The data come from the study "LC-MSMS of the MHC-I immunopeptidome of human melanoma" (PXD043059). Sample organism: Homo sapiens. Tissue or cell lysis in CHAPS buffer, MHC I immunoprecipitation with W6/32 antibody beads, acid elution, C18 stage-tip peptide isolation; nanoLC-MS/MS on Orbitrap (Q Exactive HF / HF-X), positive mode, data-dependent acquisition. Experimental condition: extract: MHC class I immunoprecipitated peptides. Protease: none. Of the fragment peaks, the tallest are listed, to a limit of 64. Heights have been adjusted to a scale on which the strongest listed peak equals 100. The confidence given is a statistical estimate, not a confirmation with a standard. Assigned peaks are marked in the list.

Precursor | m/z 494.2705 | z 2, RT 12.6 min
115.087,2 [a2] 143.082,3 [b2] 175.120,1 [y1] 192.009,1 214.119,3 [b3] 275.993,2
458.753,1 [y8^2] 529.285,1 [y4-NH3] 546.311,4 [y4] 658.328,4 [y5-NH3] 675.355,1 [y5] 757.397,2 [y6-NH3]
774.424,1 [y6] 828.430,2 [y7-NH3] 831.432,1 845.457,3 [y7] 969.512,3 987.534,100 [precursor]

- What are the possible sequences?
  AAAVEQRSR
ID confidence: very strong

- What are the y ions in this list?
  y1, y4, y5, y6, y7 and y8.

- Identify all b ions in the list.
  b2 and b3.